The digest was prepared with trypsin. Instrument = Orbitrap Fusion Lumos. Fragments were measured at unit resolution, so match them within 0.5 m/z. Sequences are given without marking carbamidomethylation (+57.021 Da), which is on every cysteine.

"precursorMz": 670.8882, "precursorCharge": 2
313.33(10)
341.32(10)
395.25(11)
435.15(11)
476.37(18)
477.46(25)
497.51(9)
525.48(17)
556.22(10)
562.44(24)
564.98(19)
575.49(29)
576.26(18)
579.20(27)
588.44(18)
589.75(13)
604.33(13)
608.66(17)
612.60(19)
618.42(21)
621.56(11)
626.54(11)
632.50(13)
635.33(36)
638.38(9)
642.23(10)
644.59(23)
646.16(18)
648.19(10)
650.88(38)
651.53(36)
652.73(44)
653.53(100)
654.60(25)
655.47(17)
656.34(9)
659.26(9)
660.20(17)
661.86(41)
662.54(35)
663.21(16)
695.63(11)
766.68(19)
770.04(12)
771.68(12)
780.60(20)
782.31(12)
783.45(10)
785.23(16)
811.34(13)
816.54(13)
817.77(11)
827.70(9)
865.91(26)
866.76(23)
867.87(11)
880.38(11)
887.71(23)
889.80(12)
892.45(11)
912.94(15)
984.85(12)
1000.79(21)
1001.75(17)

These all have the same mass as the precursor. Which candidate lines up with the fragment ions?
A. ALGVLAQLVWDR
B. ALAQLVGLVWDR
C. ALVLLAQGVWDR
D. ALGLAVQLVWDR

A, ALGVLAQLVWDR.

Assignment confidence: near certain
Annotation: 653.53 [b7], 661.86 [p-H2O^2], 635.33 [y11^2], 575.49 [y4], 579.20 [y10^2], 654.60 [b7 M+1], 887.71 [y7], 1000.79 [y8], 766.68 [b8], 476.37 [y3], 525.48 [b6], 1001.75 [y8 M+1], 816.54 [y6], 341.32 [b4]